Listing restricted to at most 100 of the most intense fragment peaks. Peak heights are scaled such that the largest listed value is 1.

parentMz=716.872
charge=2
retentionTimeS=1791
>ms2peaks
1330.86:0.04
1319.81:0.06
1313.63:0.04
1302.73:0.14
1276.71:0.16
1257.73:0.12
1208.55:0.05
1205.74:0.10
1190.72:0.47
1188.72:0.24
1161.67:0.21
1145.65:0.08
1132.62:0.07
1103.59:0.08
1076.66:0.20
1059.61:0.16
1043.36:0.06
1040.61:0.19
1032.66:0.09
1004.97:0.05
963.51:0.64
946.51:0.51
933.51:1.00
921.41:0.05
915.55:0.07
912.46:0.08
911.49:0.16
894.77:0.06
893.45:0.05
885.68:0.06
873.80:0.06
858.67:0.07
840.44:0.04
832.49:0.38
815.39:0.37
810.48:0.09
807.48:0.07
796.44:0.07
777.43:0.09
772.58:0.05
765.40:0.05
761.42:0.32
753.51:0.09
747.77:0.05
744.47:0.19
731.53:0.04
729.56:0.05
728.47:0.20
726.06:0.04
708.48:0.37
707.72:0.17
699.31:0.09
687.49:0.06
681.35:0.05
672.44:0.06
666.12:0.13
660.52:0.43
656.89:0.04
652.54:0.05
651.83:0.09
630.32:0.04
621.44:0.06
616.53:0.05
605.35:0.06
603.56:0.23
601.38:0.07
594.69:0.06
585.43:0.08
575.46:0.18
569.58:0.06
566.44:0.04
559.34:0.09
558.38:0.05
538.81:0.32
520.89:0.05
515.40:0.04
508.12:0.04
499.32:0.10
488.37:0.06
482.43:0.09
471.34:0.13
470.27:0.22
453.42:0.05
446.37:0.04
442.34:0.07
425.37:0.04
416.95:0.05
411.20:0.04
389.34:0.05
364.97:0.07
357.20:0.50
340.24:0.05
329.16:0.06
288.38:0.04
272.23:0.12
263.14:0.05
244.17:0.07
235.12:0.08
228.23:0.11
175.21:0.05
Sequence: INEIMAGEFRPR, 0.99
Modified residues: none; Intensity explained: 45%; Bond coverage: 9 of 11; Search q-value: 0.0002; Residues the ladder does not order: G7-E8, F9-R10
Interpreted peaks: 175.21 (y1) | 228.23 (b2) | 272.23 (y2) | 329.16 (a3) | 340.24 (b3-NH3) | 357.20 (b3) | 411.20 (y3-NH3) | 442.34 (a4) | 470.27 (b4) | 482.43 (y8++) | 538.81 (y9++) | 558.38 (y4-NH3) | 575.46 (y4) | 601.38 (b5) | 603.56 (y10++) | 660.52 (y11++) | 672.44 (b6) | 707.72 (precursor-H2O++) | 744.47 (y6-NH3) | 761.42 (y6) | 832.49 (y7) | 840.44 (b8-H2O) | 946.51 (y8-NH3) | 963.51 (y8) | 1059.61 (y9-NH3) | 1076.66 (y9) | 1161.67 (b10) | 1205.74 (y10) | 1302.73 (y11-NH3) | 1319.81 (y11)

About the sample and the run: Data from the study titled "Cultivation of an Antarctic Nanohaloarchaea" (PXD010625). Experimental condition: run type: fraction series; organism: Candidatus Nanohaloarchaeum antarcticus with Halorubrum lacusprofundi (enrichment co-culture); material: cells (whole cell protein extract); extract: SDS-PAGE gel slice, in-gel trypsin digest; fraction: gel slice 95-175 kDa. Protein digestion was performed with trypsin. Instrument | Orbitrap Fusion Lumos. Fragment tolerance: 0.5 m/z.